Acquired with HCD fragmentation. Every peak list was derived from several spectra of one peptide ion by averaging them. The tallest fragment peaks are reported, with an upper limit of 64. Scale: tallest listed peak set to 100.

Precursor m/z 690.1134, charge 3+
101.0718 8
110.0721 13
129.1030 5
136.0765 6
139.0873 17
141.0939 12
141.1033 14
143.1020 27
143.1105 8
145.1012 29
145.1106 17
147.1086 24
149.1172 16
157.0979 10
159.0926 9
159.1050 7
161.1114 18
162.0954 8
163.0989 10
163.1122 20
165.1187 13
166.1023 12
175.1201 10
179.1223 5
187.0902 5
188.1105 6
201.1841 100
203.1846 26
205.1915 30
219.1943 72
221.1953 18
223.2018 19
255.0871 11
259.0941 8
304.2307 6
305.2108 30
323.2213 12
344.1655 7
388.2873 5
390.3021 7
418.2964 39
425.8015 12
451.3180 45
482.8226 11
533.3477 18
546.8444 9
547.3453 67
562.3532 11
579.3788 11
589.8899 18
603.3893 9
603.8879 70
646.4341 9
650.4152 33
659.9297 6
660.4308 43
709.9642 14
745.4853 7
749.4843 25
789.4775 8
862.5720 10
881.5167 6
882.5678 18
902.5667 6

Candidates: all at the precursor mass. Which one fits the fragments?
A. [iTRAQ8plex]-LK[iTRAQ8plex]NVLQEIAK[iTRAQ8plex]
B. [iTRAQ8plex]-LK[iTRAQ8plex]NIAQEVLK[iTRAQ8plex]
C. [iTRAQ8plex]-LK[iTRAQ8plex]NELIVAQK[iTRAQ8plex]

Answer: C

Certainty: 99%
Annotation: {"y1": 451.3180, "y2": 579.3788, "y3": 650.4152, "y4": 749.4843, "y5": 862.5720, "b1": 418.2964, "b2(2+)": 425.8015, "b3(2+)": 482.8226, "b4(2+)": 547.3453, "b5(2+)": 603.8879, "b6(2+)": 660.4308, "b7(2+)": 709.9642, "b8(2+)": 745.4853, "y2-17": 562.3532, "a1": 390.3021, "internal-K[iTRAQ8plex]NEL": 789.4775, "Q immonium": 101.0718, "cleaved tag": 305.2108}